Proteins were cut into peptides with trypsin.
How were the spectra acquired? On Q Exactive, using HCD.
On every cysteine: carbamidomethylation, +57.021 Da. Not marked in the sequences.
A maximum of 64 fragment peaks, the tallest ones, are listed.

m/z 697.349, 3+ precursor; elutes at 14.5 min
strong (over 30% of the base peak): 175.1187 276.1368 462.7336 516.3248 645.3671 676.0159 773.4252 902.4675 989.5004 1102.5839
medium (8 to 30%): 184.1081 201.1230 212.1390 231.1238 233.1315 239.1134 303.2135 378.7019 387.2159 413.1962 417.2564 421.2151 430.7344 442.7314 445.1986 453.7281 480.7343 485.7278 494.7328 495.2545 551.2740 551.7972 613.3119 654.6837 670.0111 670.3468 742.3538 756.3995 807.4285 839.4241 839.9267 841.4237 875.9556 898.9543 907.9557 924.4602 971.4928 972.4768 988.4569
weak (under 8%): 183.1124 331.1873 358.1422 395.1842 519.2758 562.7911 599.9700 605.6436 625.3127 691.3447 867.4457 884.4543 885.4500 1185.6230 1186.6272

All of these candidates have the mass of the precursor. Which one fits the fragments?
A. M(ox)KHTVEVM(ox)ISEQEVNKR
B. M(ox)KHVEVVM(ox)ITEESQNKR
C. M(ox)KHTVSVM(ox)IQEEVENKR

A, that is, M(ox)KHTVEVM(ox)ISEQEVNKR. Matched b and y ions by option: 24 for A, 7 for B and 9 for C.

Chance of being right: 99%
Matched peaks:
m/z 989.5004: y(8)
m/z 773.4252: y(6)
m/z 902.4675: y(7)
m/z 1102.5839: y(9)
m/z 645.3671: y(5)
m/z 516.3248: y(4)
m/z 276.1368: b(2)
m/z 175.1187: y(1)
m/z 676.0159: prec-CH4SO^3
m/z 494.7328: b(8)^2
m/z 212.1390: b(2)-CH4SO
m/z 907.9557: y(15)^2
m/z 417.2564: y(3)
m/z 875.9556: y(15)-CH4SO^2
m/z 421.2151: b(7)^2
m/z 495.2545: y(8)^2
m/z 742.3538: b(6)
m/z 972.4768: y(8)-NH3
m/z 378.7019: y(6)-NH3^2
m/z 239.1134: internal HT
m/z 839.9267: y(14)^2+i
m/z 988.4569: b(8)
m/z 201.1230: internal TV
m/z 807.4285: y(14)-CH4SO^2
m/z 924.4602: b(8)-CH4SO
m/z 303.2135: y(2)
m/z 841.4237: b(7)
m/z 756.3995: y(6)-NH3
m/z 485.7278: b(8)-H2O^2
m/z 413.1962: b(3)
m/z 898.9543: y(15)-H2O^2
m/z 551.2740: b(9)^2
m/z 613.3119: b(5)
m/z 971.4928: y(8)-H2O
m/z 551.7972: y(9)^2
m/z 839.4241: y(14)^2
m/z 387.2159: y(6)^2
m/z 442.7314: y(7)-H2O^2
m/z 885.4500: y(7)-H2O+i
m/z 395.1842: b(3)-H2O
m/z 691.3447: prec-H2O^3
m/z 884.4543: y(7)-H2O
m/z 1186.6272: y(10)-CH4SO+i
m/z 183.1124: internal TV-H2O
m/z 625.3127: y(10)^2
m/z 1185.6230: y(10)-CH4SO
m/z 605.6436: y(15)^3